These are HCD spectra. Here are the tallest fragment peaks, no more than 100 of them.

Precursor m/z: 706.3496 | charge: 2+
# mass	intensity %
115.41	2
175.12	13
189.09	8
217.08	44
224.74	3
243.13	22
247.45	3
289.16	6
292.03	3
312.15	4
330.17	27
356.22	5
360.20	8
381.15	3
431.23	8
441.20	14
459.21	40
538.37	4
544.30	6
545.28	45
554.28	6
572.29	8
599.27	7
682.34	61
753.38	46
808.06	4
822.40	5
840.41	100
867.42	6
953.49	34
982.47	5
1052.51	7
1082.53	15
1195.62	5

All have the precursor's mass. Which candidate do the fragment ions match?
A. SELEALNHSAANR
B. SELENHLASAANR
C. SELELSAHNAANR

Chosen: C (SELELSAHNAANR).

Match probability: 99%
Explained peaks: 175.12 y1+, 189.09 a2+, 217.08 b2+, 243.13 int(EL), 289.16 y2+, 312.15 b3-H2O+, 330.17 b3+, 356.22 int(LEL), 360.20 y3+, 431.23 y4+, 441.20 b4-H2O+, 459.21 b4+, 544.30 a5+, 545.28 y5+, 554.28 b5-H2O+, 572.29 b5+, 682.34 y6+, 753.38 y7+, 822.40 y8-H2O+, 840.41 y8+, 867.42 b8+, 953.49 y9+, 1052.51 b10+, 1082.53 y10+, 1195.62 y11+